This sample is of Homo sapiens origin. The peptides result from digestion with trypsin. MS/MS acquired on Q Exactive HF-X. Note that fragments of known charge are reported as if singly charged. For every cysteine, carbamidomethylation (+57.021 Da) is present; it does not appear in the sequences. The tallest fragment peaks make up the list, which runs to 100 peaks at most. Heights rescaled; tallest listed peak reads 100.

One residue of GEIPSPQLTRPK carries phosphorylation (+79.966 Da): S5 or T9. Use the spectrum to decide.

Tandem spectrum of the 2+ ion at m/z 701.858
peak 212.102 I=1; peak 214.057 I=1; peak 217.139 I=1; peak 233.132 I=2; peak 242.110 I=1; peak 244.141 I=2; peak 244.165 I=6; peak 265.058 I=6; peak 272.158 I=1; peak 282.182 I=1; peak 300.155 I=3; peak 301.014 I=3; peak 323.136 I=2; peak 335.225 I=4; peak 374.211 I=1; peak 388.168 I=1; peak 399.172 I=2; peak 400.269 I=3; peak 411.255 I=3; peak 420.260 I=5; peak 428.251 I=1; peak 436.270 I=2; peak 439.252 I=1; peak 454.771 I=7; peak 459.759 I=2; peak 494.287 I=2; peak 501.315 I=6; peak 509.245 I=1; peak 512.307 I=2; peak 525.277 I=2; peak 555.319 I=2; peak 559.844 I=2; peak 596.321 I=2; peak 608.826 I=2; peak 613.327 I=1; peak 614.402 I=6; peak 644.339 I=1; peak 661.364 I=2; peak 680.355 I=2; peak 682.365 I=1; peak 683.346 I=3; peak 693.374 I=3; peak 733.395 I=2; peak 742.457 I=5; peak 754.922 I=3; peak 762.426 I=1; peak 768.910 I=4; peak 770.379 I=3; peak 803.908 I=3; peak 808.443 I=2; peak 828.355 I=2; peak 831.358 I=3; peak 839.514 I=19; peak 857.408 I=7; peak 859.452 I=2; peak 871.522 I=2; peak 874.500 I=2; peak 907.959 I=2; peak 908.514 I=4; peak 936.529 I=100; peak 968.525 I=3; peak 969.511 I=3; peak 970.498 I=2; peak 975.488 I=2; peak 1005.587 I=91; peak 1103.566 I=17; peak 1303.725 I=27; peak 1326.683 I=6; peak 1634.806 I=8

Site = S5; peptide = GEIPS[+79.9663]PQLTRPK. On the basis of y4 at 501.315, y5 at 614.402 and y7 at 839.514, the site that fits is S5, not T9.

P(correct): 0.99
Peaks accounted for:
244.165	y2
265.058	internal-PS[+79.9663]
272.158	a3
300.155	b3
400.269	y3
411.255	y7-H2O(2+)
420.260	y7(2+)
454.771	y8-H3PO4(2+)
501.315	y4
559.844	y10-H3PO4(2+)
608.826	y10(2+)
614.402	y5
742.457	y6
839.514	y7
1005.587	y9-H3PO4
1103.566	y9